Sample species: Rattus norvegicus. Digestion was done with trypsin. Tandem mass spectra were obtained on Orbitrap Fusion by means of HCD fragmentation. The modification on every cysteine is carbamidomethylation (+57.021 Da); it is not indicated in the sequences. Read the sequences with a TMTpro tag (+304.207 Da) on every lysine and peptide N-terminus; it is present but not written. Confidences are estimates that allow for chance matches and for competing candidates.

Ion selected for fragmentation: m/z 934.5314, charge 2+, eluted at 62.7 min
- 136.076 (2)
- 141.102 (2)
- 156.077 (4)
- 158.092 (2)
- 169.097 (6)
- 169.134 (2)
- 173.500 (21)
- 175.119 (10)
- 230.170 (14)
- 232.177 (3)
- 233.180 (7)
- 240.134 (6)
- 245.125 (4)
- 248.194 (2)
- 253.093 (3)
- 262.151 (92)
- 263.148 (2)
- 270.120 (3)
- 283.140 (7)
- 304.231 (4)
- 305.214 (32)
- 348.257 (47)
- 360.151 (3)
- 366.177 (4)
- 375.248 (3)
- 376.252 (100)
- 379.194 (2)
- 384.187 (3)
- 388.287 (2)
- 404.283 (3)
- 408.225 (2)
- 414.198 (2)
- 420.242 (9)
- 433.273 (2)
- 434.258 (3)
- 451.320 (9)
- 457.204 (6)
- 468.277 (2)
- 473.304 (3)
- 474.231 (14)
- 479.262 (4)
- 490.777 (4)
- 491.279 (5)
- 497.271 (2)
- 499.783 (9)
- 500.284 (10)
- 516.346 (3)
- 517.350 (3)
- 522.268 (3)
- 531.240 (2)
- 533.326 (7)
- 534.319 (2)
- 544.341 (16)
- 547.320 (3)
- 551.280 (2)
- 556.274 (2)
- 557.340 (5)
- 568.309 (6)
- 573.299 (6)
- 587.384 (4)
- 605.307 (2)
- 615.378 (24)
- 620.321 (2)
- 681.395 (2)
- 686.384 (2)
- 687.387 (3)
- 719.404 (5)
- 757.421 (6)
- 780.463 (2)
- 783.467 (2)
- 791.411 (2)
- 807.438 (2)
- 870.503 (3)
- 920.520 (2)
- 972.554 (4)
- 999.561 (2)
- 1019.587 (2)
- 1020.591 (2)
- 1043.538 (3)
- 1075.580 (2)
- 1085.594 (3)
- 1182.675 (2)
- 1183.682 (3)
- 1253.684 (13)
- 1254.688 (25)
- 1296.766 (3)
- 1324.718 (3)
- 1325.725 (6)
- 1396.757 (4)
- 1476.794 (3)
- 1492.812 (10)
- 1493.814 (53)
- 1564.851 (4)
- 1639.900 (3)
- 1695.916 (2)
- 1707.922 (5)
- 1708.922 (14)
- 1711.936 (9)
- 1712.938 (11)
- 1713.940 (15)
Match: APAAPANTLAIVPDSR - 0.99
Modifications: only the fixed ones
Monoisotopic mass: 1867.0488 Da
Precursor mass error: -0.3 ppm
Share of listed intensity explained: 56%
Backbone bonds with an ion: 12 of 15
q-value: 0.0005
From protein: Transient receptor potential cation channel subfamily M member 3 (Trpm3, A0A8I6ALW5)
Protein's organism: Rattus norvegicus
Precursor neutral mass: 1867.048 Da
Stretches of unproven order: P5-A6, N7-T8, P13-D14
Annotated peaks:
- 141.102: int PA-28
- 158.092: y1-17
- 169.097: int PA
- 175.119: y1
- 240.134: int PAA
- 245.125: y2-17
- 262.151: y2
- 283.140: int PAN
- 305.214: cleaved tag
- 348.257: a1
- 360.151: y3-17
- 376.252: b1
- 384.187: int PANT
- 408.225: int PAAPA
- 457.204: y4-17
- 473.304: b2
- 474.231: y4
- 497.271: int PANTL
- 516.346: a3
- 522.268: int PAAPAN
- 544.341: b3
- 556.274: y5-17
- 568.309: int PANTLA
- 573.299: y5
- 587.384: a4
- 615.378: b4
- 686.384: y6
- 757.421: y7
- 783.467: b6
- 870.503: y8
- 1085.594: y10
- 1182.675: b10
- 1183.682: b10 isotope
- 1253.684: y12
- 1324.718: y13
- 1492.812: y15